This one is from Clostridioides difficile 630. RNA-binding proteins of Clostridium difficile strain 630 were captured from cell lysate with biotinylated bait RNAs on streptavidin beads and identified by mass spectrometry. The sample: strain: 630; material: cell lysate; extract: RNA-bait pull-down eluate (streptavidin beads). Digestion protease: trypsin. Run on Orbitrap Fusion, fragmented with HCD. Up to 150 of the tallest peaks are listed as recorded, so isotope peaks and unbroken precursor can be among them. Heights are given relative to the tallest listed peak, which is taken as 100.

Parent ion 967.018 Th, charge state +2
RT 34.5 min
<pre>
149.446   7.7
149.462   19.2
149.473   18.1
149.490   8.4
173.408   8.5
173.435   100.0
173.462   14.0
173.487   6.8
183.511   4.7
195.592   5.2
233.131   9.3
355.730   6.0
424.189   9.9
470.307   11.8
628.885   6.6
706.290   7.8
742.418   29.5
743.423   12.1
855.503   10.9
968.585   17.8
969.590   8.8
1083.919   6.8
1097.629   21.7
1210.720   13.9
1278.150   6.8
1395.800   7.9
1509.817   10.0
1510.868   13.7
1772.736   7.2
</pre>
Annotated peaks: 742.418 [y7] | 1097.629 [y10] | 1210.720 [y11] | 743.423 [y7+i] | 470.307 [y4] | 855.503 [y8] | 424.189 [b3] | 233.131 [a2] | 1395.800 [y13] | 706.290 [b6-NH3]
Candidates:
  M[Oxidation]LYNNALELIGNTPVVR 90%
PTMs: oxidation on M1; Formula: C85H141N23O26S; Explained intensity: 33%; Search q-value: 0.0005; Source protein: Cysteine synthase (cysK, Q186F0); Residues: 1-17; Organism: Clostridioides difficile; Neutral mass: 1932.021 Da